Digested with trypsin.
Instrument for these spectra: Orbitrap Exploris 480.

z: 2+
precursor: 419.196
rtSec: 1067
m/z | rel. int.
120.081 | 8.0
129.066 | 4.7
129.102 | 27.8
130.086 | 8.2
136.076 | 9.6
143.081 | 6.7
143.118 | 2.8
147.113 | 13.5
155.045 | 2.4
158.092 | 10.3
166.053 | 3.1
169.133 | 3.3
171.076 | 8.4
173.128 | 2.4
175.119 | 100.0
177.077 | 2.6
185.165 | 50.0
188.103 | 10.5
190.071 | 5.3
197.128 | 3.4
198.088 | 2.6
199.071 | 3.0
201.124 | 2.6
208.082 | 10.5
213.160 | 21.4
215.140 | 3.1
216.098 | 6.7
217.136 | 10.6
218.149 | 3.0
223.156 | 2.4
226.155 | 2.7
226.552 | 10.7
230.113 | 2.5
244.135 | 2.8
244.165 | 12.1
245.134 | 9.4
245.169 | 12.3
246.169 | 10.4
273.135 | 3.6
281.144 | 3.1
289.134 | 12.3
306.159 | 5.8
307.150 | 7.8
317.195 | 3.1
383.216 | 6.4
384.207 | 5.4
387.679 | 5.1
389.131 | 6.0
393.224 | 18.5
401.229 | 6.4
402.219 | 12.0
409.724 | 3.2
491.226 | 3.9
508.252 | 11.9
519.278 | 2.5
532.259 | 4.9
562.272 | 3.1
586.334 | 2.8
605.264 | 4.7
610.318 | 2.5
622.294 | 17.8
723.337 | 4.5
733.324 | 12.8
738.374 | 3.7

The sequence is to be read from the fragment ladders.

Precursor neutral mass is 836.377 Da (m/z 419.196, charge state 2+).

Starting from water plus a proton (19.018), the y series reads from the C-terminus:
y1 175.119: +156.101 = R
y3 393.224: +218.105 = possibly A + F
y4 508.252: +115.028 = D
y5 622.294: +114.042 = N
y6 723.337: +101.043 = T
Step from the last y ion to MH+: 114.05 = N

These singly charged ions give only part of the sequence: NTND<218.105>R.

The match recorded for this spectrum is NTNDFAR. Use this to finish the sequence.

- FA: calculated 218.106, observed 218.105
The peptide's calculated mass is 836.378 Da.

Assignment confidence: near certain
Assignments:
175.119 y1
393.224 y3
508.252 y4
622.294 y5
723.337 y6
216.098 b2
158.092 y1-NH3
491.226 y4-NH3
605.264 y5-NH3
198.088 b2-H2O
199.071 b2-NH3
188.103 a2
120.081 Imm-F